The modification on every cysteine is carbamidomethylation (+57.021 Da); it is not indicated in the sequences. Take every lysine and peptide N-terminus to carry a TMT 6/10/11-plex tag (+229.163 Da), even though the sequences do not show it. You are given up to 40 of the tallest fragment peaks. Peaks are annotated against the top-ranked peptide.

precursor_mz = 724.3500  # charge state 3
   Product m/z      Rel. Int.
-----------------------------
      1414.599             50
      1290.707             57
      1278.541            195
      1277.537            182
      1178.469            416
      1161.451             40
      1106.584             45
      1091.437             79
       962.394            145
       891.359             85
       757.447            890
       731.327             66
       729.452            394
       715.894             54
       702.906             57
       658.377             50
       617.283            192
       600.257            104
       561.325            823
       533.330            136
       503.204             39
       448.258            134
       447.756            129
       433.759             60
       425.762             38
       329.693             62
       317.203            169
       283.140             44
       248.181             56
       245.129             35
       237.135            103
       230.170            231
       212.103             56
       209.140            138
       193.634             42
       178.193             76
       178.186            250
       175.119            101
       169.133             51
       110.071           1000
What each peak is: {"110.071": "immonium H", "757.447": "b5", "561.325": "b3", "1178.469": "y10", "729.452": "a5", "230.170": "whole tag", "1278.541": "y11 M+1", "617.283": "y5", "1277.537": "y11", "317.203": "b1", "962.394": "y8", "209.140": "int. VH-28", "533.330": "a3", "448.258": "b6(2+) M+1", "447.756": "b6(2+)", "600.257": "y5-17", "237.135": "int. VH", "175.119": "y1", "891.359": "y7", "1091.437": "y9", "731.327": "y6", "212.103": "int. NP", "658.377": "b4", "1414.599": "y12", "283.140": "int. PNA", "1161.451": "y10-17", "503.204": "y4-17", "245.129": "int. PF"}
ID: SPFPVHVSEACNPNACR (confident)
Chemical formula: C89[13C]4H144N27[15N]O28S2; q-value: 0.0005; Source protein: Filamin-C (FLNC, Q14315); Position in protein: 462-478; Taxon: Homo sapiens; Precursor neutral mass: 2170.028 Da

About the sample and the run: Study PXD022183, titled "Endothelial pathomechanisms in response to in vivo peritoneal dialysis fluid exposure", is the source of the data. Species of origin: Homo sapiens. Micro-dissected arteriolar rings lysed in urea/thiourea/CHAPS buffer, FASP tryptic digestion, TMT 10-plex labelling, pooled, high-pH reverse-phase offline fractionation, low-pH nano-LC-MS/MS with data-dependent top-15 HCD on Orbitrap. The digesting enzyme was trypsin. Spectra were recorded on Q Exactive using HCD fragmentation.